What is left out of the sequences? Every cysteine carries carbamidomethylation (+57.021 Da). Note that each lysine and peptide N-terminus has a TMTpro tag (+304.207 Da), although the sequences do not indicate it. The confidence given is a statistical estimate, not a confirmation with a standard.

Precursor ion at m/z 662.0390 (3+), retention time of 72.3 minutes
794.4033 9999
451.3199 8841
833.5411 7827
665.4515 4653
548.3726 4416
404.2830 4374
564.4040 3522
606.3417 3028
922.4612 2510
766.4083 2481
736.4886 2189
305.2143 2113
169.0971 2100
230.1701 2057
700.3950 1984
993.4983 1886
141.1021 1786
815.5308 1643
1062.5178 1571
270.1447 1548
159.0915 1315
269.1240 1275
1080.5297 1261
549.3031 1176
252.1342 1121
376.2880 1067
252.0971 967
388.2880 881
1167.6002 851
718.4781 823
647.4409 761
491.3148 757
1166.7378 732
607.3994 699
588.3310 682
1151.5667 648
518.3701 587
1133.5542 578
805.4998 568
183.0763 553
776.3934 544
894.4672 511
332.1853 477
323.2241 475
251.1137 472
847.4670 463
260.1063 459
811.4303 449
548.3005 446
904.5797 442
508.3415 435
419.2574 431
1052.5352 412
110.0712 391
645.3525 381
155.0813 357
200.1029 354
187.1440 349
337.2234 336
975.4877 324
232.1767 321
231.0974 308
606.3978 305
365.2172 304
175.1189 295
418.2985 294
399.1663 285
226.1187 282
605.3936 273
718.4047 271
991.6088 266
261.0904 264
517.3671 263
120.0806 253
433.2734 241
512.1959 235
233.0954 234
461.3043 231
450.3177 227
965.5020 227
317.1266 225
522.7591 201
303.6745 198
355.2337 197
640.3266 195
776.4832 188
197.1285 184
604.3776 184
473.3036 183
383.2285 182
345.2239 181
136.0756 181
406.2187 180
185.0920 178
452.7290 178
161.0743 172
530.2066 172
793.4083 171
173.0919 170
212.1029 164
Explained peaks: 451.3199: y1 | 564.4040: y2 | 665.4515: y3 | 736.4886: y4 | 833.5411: y5 | 904.5797: y6 | 991.6088: y7 | 404.2830: b1 | 491.3148: b2 | 606.3417: b3 | 794.4033: b5 | 922.4612: b6 | 993.4983: b7 | 1080.5297: b8 | 1151.5667: b9 | 647.4409: y3-H2O | 718.4781: y4-H2O | 815.5308: y5-H2O | 473.3036: b2-H2O | 588.3310: b3-H2O | 645.3525: b4-H2O | 776.3934: b5-H2O | 975.4877: b7-H2O | 1062.5178: b8-H2O | 1133.5542: b9-H2O | 376.2880: a1 | 766.4083: a5 | 894.4672: a6 | 965.5020: a7 | 1052.5352: a8 | 141.1021: int. AP-CO | 155.0813: int. AT-H2O | 169.0971: int. AP | 173.0919: int. AT | 200.1029: int. QA | 252.1342: int. PAT-H2O | 260.1063: int. MQ | 270.1447: int. PAT | 317.1266: int. GMQ | 383.2285: int. PATL | 305.2143: intact tag
Sequence: VSDGMQASAPATLK
P(correct): 99%
Other possibilities: none close
Modified residues: only the fixed ones
Elemental formula: C73[13C]14H148N18[15N]4O27S
Monoisotopic mass: 1983.0956 Da
Error: -0.2 ppm
Intensity explained: 71%
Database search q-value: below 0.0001
Protein's organism: Mus musculus
Residues whose order the peaks leave open: G4-M5

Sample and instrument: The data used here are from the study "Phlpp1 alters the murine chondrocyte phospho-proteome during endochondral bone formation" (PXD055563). Origin (species): Mus musculus. Conditions of this sample: material: chondrocytes; extract: total protein (unenriched); fraction: 06. Digestion enzyme: trypsin. MS used: Orbitrap Fusion Lumos.